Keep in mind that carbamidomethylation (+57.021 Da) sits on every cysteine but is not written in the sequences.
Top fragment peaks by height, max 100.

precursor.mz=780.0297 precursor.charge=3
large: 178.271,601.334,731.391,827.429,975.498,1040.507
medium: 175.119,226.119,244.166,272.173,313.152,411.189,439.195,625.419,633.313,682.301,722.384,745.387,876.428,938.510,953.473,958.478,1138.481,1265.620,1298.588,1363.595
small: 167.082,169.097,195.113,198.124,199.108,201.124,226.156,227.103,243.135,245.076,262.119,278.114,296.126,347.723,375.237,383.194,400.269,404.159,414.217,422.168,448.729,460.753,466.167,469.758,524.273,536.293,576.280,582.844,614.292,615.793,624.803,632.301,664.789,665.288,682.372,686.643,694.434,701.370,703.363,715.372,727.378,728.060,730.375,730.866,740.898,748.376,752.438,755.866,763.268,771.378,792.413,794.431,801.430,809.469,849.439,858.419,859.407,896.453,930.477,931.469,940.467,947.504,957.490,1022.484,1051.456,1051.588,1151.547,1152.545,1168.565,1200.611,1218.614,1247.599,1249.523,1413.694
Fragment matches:
| m/z | ion |
|---|---|
| 175.119 | y1 +R |
| 375.237 | y3 +SI |
| 601.334 | y5 +PE |
| 730.375 | y6 +E |
| 827.429 | y7 +P |
| 414.217 | y7++ |
| 1051.456 | y9 +GS(ph) |
| 1138.481 | y10 +S |
| 1363.595 | y12 +PQ |
| 682.301 | y12++ |
| 632.301 | b6 |
| 745.387 | b7 +L |
| 876.428 | b8 +M |
| 975.498 | b9 +V |
| 1200.611 | b11 +PQ |
| 896.453 | y8-H3PO4 |
| 448.729 | y8-H3PO4++ |
| 953.473 | y9-H3PO4 |
| 1040.507 | y10-H3PO4 |
| 1168.565 | y11-H3PO4 |
| 1249.523 | y11-NH3 |
| 1265.620 | y12-H3PO4 |
| 633.313 | y12-H3PO4++ |
| 226.119 | b2-NH3 |
| 313.152 | b3-NH3 |
| 614.292 | b6-H2O |
| 727.378 | b7-H2O |
| 858.419 | b8-H2O |
| 859.407 | b8-NH3 |
| 957.490 | b9-H2O |
| 958.478 | b9-NH3 |
| 1413.694 | b14-H3PO4 |
| 755.866 | b15-H3PO4++ |
| 947.504 | a9 |
| 199.108 | internal PE-CO |
| 201.124 | internal SL |
| 227.103 | internal PE |
ID: KNSSQSLMVPQSGS(ph)PEPESIR
Est. probability: 99%
Other possibilities: none found
Molecular formula: C93H157N28O38PS; Calculated monoisotopic mass: 2337.0672 Da; Precursor error: +0.0 ppm; Matched intensity: 54%

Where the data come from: Species listed for the study: Saccharomyces cerevisiae and Homo sapiens. The sample: extract: phosphopeptides (Fe(III)-IMAC enrichment). Acquisition was done on Orbitrap Fusion Lumos.